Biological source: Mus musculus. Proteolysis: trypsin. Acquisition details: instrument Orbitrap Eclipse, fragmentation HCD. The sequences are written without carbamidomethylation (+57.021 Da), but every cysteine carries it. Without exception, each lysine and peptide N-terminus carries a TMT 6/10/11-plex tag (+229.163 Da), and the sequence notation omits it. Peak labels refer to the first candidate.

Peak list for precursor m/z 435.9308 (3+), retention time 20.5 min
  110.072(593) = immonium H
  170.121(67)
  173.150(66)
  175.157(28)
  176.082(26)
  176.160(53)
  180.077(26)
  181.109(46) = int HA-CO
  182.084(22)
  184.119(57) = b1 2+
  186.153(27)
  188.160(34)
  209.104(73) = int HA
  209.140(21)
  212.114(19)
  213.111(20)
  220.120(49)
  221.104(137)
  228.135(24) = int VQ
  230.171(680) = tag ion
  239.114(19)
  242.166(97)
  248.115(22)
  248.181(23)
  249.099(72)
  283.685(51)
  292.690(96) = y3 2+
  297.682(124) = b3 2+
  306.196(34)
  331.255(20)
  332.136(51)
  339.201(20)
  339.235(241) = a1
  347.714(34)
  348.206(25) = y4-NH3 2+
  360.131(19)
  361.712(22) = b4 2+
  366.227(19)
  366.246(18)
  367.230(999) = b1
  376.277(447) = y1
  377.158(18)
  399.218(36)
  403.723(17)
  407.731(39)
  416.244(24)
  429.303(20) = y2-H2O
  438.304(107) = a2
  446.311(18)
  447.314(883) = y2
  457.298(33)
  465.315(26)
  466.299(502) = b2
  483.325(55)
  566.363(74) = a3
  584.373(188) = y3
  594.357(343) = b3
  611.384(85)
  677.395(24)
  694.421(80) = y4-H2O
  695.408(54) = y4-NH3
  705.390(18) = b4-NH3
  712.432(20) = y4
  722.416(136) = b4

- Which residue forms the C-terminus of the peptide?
  That is lysine (K).

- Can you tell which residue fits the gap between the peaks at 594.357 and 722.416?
  Subtraction gives 128.059, which matches the residue mass of glutamine (Q) (128.059).

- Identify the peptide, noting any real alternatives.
  HVQQHAK
Confidence: confident

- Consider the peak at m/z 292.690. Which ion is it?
  That peak, m/z 292.690, is y3 2+: the last 3 residues (HAK), charge 2+.

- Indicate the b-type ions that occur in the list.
  b1, b2, b3 and b4.

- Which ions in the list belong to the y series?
  y1, y2, y3 and y4.